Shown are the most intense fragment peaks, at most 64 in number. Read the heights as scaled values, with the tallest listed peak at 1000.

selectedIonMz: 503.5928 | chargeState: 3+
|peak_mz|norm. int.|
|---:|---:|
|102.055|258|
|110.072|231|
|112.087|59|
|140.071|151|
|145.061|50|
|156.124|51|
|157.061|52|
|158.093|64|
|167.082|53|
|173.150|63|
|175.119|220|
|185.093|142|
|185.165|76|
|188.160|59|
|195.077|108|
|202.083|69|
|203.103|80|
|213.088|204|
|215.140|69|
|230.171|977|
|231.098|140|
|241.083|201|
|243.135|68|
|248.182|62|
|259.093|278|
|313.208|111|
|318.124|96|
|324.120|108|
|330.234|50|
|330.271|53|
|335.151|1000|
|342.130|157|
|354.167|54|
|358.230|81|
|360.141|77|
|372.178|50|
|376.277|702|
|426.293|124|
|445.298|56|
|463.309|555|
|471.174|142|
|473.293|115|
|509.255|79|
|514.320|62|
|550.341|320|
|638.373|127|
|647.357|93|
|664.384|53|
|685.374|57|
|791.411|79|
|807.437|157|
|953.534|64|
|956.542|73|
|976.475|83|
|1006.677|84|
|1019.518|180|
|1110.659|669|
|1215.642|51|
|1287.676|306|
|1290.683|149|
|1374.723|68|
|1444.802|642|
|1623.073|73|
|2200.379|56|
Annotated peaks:
  376.28 y1 +K[+229.1629]
  463.31 y2 +S
  550.34 y3 +S
  664.38 y4 +N
  231.10 b2 +ET
  360.14 b3 +E
  445.30 y2-H2O
  647.36 y4-NH3
  791.41 y6-NH3
  213.09 b2-H2O
  342.13 b3-H2O
  471.17 b4-H2O
  102.06 a1
  203.10 a2
  354.17 int EEL-H2O
  372.18 int EEL
  230.17 cleaved tag
Interpretation: ETEELVGSNSSK[+229.1629]
Probability: 99%
PTMs: a TMT 6/10/11-plex tag on K12
Chemical formula: C59[13C]4H106N15[15N]O26
Theoretical neutral mass: 1507.7569 Da
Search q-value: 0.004
Protein: Serine/threonine-protein phosphatase 4 regulatory subunit 2 (PPP4R2, Q9NY27)
Residues: 379-390
Protein's organism: Homo sapiens
Neutral mass: 1507.757 Da
Order not fixed by the main ion series: E1-T2, E4-S8

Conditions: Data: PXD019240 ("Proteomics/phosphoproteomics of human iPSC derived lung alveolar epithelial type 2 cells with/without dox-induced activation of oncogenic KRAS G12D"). Sample origin: Homo sapiens. Cleavage enzyme: trypsin. Source instrument: Q Exactive HF-X. The peak lists were processed by MaxQuant, which moves fragments of known charge to their 1+ m/z.